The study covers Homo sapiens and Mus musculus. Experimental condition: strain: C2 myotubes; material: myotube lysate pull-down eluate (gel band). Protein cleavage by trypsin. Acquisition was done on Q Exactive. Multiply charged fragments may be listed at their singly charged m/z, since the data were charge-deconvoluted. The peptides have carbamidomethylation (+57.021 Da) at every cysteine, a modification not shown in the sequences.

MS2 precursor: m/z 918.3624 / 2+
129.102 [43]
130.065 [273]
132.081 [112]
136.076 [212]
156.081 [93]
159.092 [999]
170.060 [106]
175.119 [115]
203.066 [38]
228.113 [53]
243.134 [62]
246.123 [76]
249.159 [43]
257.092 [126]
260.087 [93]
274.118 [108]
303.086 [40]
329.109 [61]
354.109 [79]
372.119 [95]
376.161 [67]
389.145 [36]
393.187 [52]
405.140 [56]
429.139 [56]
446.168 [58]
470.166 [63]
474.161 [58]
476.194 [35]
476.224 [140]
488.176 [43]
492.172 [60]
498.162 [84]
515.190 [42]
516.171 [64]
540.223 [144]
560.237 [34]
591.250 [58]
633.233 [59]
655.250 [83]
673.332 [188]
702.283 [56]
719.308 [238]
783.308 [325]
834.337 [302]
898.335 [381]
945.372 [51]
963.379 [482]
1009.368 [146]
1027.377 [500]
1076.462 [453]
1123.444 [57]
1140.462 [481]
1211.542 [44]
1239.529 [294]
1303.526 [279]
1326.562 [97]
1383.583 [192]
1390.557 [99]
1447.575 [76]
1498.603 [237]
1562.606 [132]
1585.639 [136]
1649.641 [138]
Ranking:
1. WSDGSYLEDQDM(ox)W(diox)R (0.90)
Molecular formula: C78H106N20O30S | Error: -0.1 ppm | Share of listed intensity explained: 78% | Cleavages seen: 13 of 13 | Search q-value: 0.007 | Source protein: Beta-galactosidase (lacZ, P00722) | Position in protein: 192-205 | Species: Escherichia coli | Order not shown by the fragments: none
Fragment ions: 136.076 -> imm. Y; 159.092 -> imm. W; 175.119 -> y1; 203.066 -> int(SD); 243.134 -> int(LE); 246.123 -> a2; 260.087 -> int(SDG); 274.118 -> b2; 376.161 -> y2-NH3; 389.145 -> b3; 393.187 -> y2; 446.168 -> b4; 476.224 -> y3-CH4SO; 515.190 -> b5-H2O; 540.223 -> y3; 591.250 -> y4-CH4SO; 655.250 -> y4; 719.308 -> y5-CH4SO; 783.308 -> y5; 834.337 -> y6-CH4SO; 898.335 -> y6; 963.379 -> y7-CH4SO; 1009.368 -> y7-H2O; 1027.377 -> y7; 1076.462 -> y8-CH4SO; 1123.444 -> y8-NH3; 1140.462 -> y8; 1239.529 -> y9-CH4SO; 1303.526 -> y9; 1326.562 -> y10-CH4SO; 1383.583 -> y11-CH4SO; 1390.557 -> y10; 1447.575 -> y11; 1498.603 -> y12-CH4SO; 1562.606 -> y12; 1585.639 -> y13-CH4SO; 1649.641 -> y13